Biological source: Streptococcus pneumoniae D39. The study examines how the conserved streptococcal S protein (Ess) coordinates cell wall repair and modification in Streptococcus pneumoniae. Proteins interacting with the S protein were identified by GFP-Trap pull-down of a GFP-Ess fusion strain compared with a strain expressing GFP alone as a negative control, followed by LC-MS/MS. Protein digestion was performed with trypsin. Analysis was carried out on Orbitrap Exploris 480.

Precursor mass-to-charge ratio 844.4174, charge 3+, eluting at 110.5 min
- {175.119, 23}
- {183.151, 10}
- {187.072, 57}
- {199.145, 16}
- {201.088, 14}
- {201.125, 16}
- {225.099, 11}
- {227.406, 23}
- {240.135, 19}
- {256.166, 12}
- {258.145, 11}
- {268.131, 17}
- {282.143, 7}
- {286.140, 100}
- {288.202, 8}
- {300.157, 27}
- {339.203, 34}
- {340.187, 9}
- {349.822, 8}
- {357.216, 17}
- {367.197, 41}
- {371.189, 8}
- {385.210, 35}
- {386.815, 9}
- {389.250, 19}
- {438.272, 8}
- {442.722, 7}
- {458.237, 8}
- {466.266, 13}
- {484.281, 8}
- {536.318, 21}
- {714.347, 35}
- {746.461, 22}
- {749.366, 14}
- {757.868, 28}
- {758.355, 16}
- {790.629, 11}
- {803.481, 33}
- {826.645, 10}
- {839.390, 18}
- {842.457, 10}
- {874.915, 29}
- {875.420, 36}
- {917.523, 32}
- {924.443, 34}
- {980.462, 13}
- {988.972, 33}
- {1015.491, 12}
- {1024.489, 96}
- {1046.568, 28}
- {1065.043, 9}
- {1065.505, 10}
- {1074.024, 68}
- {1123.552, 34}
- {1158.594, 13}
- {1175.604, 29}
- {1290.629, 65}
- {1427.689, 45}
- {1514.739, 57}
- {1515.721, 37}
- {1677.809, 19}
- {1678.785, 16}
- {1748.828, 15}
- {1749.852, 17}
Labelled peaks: 175.119 -> y1 | 187.072 -> b2 | 199.145 -> internal-VV | 201.088 -> internal-AE | 225.099 -> internal-SH | 256.166 -> internal-GVV | 258.145 -> a3 | 268.131 -> b3-H2O | 282.143 -> internal-VAE-H2O | 286.140 -> b3 | 288.202 -> y2 | 300.157 -> internal-VAE | 357.216 -> a4 | 367.197 -> b4-H2O | 385.210 -> b4 | 389.250 -> y3 | 466.266 -> b5-H2O | 484.281 -> b5 | 536.318 -> y4 | 714.347 -> y12++ | 746.461 -> y6 | 749.366 -> y13-NH3++ | 757.868 -> y13++ | 803.481 -> y7 | 839.390 -> y14++ | 874.915 -> y15++ | 875.420 -> y15++ 13C | 917.523 -> y8 | 924.443 -> y16++ | 980.462 -> y17-NH3++ | 988.972 -> y17++ | 1015.491 -> y18-H2O++ | 1024.489 -> y18++ | 1046.568 -> y9 | 1065.505 -> y19-NH3++ | 1074.024 -> y19++ | 1123.552 -> y20++ | 1158.594 -> y10-NH3 | 1175.604 -> y10 | 1290.629 -> y11 | 1427.689 -> y12 | 1514.739 -> y13 | 1677.809 -> y14 | 1748.828 -> y15
Top candidate: EGVVVAEVAYSHDEENGPIFTLR
Reliability: firm
Modified residues: none | Elemental formula: C112H171N29O38 | Monoisotopic mass: 2530.2340 Da | Precursor mass error: -1.4 ppm | Intensity explained: 82% | From protein: Uncharacterized protein (SPD_0718, A0A0H2ZMN3) | Organism: Streptococcus pneumoniae | Neutral mass: 2530.230 Da | Residues whose order the peaks leave open: E1-G2, P18-I19